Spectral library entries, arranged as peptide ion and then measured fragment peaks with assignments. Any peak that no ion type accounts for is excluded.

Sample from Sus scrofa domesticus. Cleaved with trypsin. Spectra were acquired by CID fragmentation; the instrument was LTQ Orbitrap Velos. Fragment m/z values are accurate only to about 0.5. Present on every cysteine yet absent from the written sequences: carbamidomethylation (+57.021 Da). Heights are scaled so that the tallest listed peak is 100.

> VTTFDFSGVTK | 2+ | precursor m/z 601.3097
201.13 10 b2
231.18 4 y2-NH3
248.13 5 y2
284.29 7 b3-H2O
431.38 9 b4-H2O
450.77 6 y8++
491.43 11 y5
492.33 100 y9-H2O++
501.42 7 y9++
551.93 8 y10++
638.38 16 y6
753.43 49 y7
754.40 8 y7 iso1
900.58 18 y8
901.53 7 y8 iso1
954.46 4 b9
1001.54 49 y9
1002.55 21 y9 iso1
How sure: 99%

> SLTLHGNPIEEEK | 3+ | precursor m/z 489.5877
173.17 30 a2
201.20 14 b2
258.13 9 y2-H2O
276.29 11 y2
353.50 10 b7-H2O++
372.76 14 y6++
401.88 18 b8-H2O++
526.90 6 y9++
534.15 22 y4
596.41 7 b11++
625.00 6 y11-H2O++
634.11 100 y11++
723.62 9 b7
744.43 9 y6
How sure: 99%